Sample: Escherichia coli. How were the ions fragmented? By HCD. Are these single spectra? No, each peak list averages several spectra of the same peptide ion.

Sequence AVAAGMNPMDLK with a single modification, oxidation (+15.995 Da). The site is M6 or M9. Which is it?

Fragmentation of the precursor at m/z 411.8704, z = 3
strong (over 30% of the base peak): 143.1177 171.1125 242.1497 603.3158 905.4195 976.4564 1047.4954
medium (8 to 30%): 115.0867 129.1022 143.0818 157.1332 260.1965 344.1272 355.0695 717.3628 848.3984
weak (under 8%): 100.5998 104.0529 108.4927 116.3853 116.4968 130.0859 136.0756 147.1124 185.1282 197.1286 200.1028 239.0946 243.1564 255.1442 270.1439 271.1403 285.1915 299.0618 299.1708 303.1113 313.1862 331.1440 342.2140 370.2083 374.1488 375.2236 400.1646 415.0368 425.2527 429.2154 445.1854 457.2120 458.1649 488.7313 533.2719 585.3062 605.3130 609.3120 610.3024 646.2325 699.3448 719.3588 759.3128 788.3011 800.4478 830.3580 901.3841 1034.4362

The site is M6, and the peptide is written AVAAGM[Oxidation]NPMDLK. ion(s): y5 at 603.3158 and y6 at 717.3628 | fits: M6 | does not fit: M9.

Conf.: 0.99
Fragment ions: imm M (104.0529); int. AA-CO (115.0867); y1-H2O (129.1022); y1-NH3 (130.0859); int. AA (143.0818); a2 (143.1177); y1 (147.1124); b2 (171.1125); int. AAG (200.1028); b3 (242.1497); b3+i (243.1564); y2 (260.1965); a4 (285.1915); int. VAAG (299.1708); b4 (313.1862); a5 (342.2140); int. PMD (344.1272); b5 (370.2083); y3 (375.2236); int. PMDL (457.2120); int. NPMD (458.1649); y5-H2O (585.3062); y5 (603.3158); y6-H2O (699.3448); y6 (717.3628)